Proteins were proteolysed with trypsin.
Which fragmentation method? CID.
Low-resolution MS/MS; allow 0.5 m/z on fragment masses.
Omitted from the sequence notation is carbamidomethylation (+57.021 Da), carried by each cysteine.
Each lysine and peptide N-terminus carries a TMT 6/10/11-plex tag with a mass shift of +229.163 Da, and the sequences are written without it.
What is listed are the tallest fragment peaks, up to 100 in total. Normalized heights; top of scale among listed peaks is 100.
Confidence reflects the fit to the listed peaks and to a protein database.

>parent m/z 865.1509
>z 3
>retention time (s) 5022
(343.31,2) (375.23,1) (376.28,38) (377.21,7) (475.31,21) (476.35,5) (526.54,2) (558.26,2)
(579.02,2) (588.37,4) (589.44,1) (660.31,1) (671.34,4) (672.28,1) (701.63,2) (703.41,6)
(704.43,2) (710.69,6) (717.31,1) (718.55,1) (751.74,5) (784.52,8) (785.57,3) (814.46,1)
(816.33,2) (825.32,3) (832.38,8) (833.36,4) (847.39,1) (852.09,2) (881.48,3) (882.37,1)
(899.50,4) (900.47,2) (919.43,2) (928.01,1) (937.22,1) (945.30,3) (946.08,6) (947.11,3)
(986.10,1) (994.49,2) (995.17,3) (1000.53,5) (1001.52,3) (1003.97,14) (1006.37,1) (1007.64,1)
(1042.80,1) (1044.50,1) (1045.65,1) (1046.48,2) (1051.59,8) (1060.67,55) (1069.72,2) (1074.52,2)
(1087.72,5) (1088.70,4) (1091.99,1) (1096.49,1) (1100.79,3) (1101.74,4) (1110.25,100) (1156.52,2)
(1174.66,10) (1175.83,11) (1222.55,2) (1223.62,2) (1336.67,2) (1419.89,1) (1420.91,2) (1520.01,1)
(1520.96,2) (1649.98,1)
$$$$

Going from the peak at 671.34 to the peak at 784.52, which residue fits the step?
The separation is 113.18, consistent with leucine or isoleucine (L/I) at residue mass 113.08.

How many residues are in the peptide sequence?
19 residues long.

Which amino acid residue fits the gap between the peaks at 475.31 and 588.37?
A difference of 113.06 is observed; it matches leucine or isoleucine (L/I), residue mass 113.08.

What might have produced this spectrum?
ISQLLDTSSPTFELEDLVK (near certain, 99%)

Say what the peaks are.
mz,ion
376.28,y1
475.31,y2
1003.97,b16++
1174.66,b9
784.52,b5
832.38,y5
377.21,y1 iso1
946.08,b15++
703.41,y4
1087.72,b8
476.35,y2 iso1
1000.53,b7
833.36,y5 iso1
588.37,y3
1088.70,b8 iso1
899.50,b6
671.34,b4
1001.52,b7 iso1
785.57,b5 iso1
1100.79,b18-H2O++
579.02,b9-H2O++
994.49,b16-H2O++
900.47,b6 iso1
1074.52,y7
704.43,y4 iso1
589.44,y3 iso1
672.28,b4 iso1

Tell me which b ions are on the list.
b4, b5, b6, b7, b8, b9, b15 and b16.